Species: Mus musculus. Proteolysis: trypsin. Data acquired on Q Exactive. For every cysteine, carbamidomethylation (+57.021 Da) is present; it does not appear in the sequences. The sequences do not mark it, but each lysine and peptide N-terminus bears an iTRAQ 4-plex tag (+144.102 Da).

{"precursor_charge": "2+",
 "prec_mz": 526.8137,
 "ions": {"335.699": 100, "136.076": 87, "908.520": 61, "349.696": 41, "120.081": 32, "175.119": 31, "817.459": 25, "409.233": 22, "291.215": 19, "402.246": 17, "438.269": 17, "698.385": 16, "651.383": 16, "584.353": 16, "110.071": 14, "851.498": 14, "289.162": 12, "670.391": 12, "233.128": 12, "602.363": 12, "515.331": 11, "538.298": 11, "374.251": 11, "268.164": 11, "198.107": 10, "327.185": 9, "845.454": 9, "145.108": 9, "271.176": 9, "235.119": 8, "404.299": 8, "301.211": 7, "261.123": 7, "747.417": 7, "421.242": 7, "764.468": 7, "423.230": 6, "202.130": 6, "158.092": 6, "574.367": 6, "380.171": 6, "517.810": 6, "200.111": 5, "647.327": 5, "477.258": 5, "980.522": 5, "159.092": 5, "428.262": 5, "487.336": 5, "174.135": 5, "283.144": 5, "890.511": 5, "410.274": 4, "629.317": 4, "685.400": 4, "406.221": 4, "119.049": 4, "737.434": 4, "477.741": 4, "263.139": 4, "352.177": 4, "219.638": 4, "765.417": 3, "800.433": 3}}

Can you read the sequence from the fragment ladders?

The neutral mass of the precursor (m/z 526.8137, 2+) is 1051.613 Da.

y series (read from the C-terminus; start 19.018, water plus a proton):
y1 175.119: +156.101 = R
y? 538.298: +363.179 = residues not identified by this step
y? 651.383: +113.085 = L/I
y? 764.468: +113.085 = L/I
y? 851.498: +87.030 = S
What is left from the last y ion to MH+: 201.12 = G with the terminal +144.10

From a start of one proton (1.007), the b ions read from the N-terminal end:
b1 202.130: +201.123 = G with the terminal +144.10
b2 289.162: +87.032 = S
b3 402.246: +113.084 = L/I
b4 515.331: +113.085 = L/I
b5 602.363: +87.032 = S
How far from the last b ion to MH+ minus water? 432.25 = a gap that fits C(+57.02) + K(+144.10) (order open)

Across the two ladders, b 602.363 to the complement of y 175.119: 276.15 = a gap that fits L/I + Y (order open)

Combined: GSLLS[gap 276.15]R. These steps give only the mass of each gap. Each L may be isoleucine.

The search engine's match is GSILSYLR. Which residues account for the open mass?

276.15 Da is YL, whose residues add up to 276.147.
The peptide's calculated mass is 1051.615 Da.

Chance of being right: 99%
Labelled peaks: 136.076 immonium Y | 175.119 y1 | 402.246 b3 | 651.383 y5 | 584.353 b5-18 | 851.498 y7 | 289.162 b2 | 602.363 b5 | 515.331 b4 | 538.298 y4 | 374.251 a3 | 145.108 intact tag | 271.176 y2-17 | 747.417 b6-18 | 764.468 y6 | 202.130 b1 | 158.092 y1-17 | 574.367 a5 | 517.810 parent-18^2 | 487.336 a4 | 174.135 a1